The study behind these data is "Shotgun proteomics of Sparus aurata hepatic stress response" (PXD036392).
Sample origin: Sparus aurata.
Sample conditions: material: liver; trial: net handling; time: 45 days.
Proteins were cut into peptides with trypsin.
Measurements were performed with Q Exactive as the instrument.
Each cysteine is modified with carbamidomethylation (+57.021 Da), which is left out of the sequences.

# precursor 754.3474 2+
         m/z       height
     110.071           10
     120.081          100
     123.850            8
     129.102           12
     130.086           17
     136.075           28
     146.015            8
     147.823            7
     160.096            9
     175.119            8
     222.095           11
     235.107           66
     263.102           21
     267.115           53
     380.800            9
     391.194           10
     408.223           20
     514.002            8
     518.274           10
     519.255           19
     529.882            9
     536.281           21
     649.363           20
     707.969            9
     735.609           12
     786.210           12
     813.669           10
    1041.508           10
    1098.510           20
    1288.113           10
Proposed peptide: DFFGDNYIQNFK
Certainty: 99%
Modifications: none
Monoisotopic mass: 1506.6779 Da
Intensity explained: 64%
Bond coverage: 6 of 11
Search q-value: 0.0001
Organism: Sparus aurata
Neutral mass: 1506.680 Da
Fragment ions:
- 120.08: imm(F)
- 235.11: a2
- 136.08: imm(Y)
- 263.10: b2
- 536.28: y4
- 408.22: y3
- 1098.51: y9
- 649.36: y5
- 519.26: y4-NH3
- 130.09: y1-NH3
- 129.10: y1-H2O
- 1041.51: y8
- 391.19: y3-NH3